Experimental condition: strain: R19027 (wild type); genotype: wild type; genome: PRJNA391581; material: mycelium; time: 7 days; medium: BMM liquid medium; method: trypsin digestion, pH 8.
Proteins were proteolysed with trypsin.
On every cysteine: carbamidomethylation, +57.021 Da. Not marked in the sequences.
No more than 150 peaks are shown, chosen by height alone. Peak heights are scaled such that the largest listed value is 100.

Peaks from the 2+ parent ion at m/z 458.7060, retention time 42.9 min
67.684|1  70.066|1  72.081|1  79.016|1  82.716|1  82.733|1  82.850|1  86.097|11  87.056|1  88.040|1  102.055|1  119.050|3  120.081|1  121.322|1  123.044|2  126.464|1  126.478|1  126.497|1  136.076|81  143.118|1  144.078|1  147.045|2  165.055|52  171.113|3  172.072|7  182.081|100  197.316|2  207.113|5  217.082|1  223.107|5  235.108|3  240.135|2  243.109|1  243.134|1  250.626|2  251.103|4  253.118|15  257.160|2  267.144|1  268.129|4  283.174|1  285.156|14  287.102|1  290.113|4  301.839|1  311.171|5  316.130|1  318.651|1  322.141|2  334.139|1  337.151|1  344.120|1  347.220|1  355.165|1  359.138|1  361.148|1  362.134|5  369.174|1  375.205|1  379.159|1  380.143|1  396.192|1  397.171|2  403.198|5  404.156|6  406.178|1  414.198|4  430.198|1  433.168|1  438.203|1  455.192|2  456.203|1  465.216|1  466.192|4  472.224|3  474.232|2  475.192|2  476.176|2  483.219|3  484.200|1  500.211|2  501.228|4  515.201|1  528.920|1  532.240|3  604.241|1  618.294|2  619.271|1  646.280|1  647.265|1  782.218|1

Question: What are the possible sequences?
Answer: NGLESYAY (confidence 99%)

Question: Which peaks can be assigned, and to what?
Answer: L/I immonium at 86.097, a1 at 87.056, E immonium at 102.055, Y immonium at 136.076, int(GL-CO) at 143.118, a2 at 144.078, int(GL) at 171.113, b2 at 172.072, y1 at 182.081, int(ES) at 217.082, int(SY-CO) at 223.107, y2-H2O at 235.108, int(LE) at 243.134, int(SY) at 251.103, y2 at 253.118, a3 at 257.160, b3-H2O at 267.144, b3-NH3 at 268.129, b3 at 285.156, int(SYA) at 322.141, int(ESY-H2O) at 362.134, int(ESY) at 380.143, b4-NH3 at 397.171, b4 at 414.198, b5-H2O at 483.219, b5-NH3 at 484.200, b5 at 501.228, b6-H2O at 646.280, b6-NH3 at 647.265

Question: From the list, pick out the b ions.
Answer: b2, b3, b4 and b5.

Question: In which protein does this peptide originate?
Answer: Heat shock protein 70 (SMACR_08900, A0A8S8ZGZ7), residues 539 to 546.

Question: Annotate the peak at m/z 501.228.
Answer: m/z 501.228 is labelled b5, which refers to the first 5 residues (NGLES), charge 1+.